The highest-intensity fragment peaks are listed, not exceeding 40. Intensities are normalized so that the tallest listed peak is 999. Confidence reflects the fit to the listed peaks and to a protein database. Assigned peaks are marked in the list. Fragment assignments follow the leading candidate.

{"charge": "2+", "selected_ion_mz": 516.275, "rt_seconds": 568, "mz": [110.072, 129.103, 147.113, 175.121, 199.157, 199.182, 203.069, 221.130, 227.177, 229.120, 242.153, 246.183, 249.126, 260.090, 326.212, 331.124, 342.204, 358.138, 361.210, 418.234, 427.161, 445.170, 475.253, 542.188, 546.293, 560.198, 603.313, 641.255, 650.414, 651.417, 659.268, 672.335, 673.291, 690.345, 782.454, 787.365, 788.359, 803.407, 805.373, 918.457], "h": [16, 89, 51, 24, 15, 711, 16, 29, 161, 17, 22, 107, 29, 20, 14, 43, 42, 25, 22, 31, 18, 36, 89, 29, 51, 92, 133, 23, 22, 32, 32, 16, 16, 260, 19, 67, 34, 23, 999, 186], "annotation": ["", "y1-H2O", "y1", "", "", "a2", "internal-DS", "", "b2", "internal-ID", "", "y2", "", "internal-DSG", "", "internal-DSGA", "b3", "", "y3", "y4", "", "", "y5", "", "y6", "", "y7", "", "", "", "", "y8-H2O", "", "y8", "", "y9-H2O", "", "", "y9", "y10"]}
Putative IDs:
* IIDSGAGGDVK [0.99]
Molecular formula: C43H74N12O17 | Calculated monoisotopic mass: 1030.5295 Da | Explained intensity: 85% | Protein match: Uncharacterized protein (C3Y92_09470, A0A4P6HQD8) | Measured neutral mass: 1030.535 Da

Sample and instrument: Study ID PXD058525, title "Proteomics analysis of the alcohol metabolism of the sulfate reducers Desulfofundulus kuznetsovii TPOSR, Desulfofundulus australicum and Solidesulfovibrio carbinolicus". Label-free proteomics of sulfate-reducing bacteria grown on different alcohols as electron donors, with lactate as a non-alcohol control, to identify the alcohol dehydrogenases and aldehyde oxidoreductases used. Desulfofundulus kuznetsovii TPOSR was grown on methanol, ethanol, propanediols, butanol, pentanol and heptanol, with and without cobalt and vitamin B12. Desulfofundulus australicum and Solidesulfovibrio carbinolicus were grown on methanol, ethanol and lactate, in biological triplicates. Digest: trypsin. MS/MS on Orbitrap Exploris 480, fragmentation by HCD.